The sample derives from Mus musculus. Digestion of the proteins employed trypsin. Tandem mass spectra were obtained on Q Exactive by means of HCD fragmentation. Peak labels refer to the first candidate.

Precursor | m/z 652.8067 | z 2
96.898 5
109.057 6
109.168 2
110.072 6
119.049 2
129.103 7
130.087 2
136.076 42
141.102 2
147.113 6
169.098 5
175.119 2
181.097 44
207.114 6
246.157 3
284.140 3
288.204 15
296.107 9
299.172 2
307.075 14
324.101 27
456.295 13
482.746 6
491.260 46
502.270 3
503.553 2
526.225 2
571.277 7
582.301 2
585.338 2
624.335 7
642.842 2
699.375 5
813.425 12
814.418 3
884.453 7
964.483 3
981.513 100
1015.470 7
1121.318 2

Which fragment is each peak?
Imm-Y at 136.076; internal PA-CO at 141.102; internal PA at 169.098; y1 at 175.119; y2 at 246.157; a2 at 296.107; b2 at 324.101; y4 at 456.295; y9-NH3^2 at 482.746; y9^2 at 491.260; internal PANNE at 526.225; y10^2 at 571.277; y5 at 585.338; y6 at 699.375; y7 at 813.425; y8 at 884.453; y9-NH3 at 964.483; y9 at 981.513

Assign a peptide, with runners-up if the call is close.
YC(cam)PANNEPIAR
Assignment confidence: secure